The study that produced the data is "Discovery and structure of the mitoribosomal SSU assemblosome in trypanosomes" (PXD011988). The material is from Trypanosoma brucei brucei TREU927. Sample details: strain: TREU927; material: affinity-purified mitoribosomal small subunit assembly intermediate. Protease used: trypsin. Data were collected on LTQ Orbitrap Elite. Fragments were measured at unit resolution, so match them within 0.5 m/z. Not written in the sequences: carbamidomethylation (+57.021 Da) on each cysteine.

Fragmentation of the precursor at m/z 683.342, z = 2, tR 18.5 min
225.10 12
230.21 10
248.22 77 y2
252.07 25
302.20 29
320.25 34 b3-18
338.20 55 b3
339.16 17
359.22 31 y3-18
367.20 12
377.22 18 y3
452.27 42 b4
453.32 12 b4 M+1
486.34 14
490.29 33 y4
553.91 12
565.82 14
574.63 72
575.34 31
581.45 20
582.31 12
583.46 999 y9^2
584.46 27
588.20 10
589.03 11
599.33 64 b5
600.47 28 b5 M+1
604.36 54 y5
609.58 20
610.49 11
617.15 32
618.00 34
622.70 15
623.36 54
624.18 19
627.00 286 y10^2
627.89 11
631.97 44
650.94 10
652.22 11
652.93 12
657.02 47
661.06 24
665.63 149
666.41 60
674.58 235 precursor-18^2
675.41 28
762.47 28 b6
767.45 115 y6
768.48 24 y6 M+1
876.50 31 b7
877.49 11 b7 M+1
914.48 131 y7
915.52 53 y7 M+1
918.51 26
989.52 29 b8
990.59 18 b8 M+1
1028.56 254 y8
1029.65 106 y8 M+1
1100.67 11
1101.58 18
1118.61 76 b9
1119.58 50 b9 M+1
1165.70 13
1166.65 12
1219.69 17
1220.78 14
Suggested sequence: ISHNFYNLETK 99%
Mods: none; Chemical formula: C62H92N16O19; Monoisotopic mass: 1364.6725 Da; Matched intensity: 74%; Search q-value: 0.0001; Protein: Uncharacterized protein (Tb10.70.7650, Q38CI0); Location: 80-90; Neutral mass: 1364.669 Da; Order not shown by the fragments: T10-K11